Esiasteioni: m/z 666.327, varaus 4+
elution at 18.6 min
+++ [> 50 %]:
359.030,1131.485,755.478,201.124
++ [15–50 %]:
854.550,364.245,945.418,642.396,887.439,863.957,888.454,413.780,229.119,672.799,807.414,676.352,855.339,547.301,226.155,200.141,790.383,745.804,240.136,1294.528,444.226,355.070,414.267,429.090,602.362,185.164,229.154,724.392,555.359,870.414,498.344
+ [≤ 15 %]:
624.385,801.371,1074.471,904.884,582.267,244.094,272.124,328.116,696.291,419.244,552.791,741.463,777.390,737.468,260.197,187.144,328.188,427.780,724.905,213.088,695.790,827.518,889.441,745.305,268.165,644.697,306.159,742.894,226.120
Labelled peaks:
m/z 801.371: y7
m/z 945.418: y9 +GS
m/z 1074.471: y10 +E
m/z 1131.485: y11 +G
m/z 855.339: y16++
m/z 904.884: y17++ +V
m/z 200.141: b2 +KA
m/z 498.344: b5 +KGI
m/z 555.359: b6 +G
m/z 642.396: b7 +S
m/z 755.478: b8 +I
m/z 854.550: b9 +V
m/z 427.780: b9++
m/z 695.790: y13-H2O++
m/z 696.291: y13-NH3++
m/z 624.385: b7-H2O
m/z 737.468: b8-H2O
m/z 244.094: int(GEG)
m/z 272.124: int(VGD)
Candidate sequences:
1. KAKGIGSIVVGDENYGEGSSREHAAM, 0.90
Formula: C111H180N34O40S; Calculated mass: 2661.2817 Da; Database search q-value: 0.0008; Species: Nitrospira moscoviensis; Measured neutral mass: 2661.279 Da; Peptide ends: one end was not made by the enzyme; Order not shown by the fragments: K1-A2, K3-I5, G11-Y15, G18-S19, S20-M26

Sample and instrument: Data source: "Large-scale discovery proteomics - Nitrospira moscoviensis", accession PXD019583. The biological source of the sample is Nitrospira moscoviensis. The sample was digested using chymotrypsin. The peptides were measured on Q Exactive.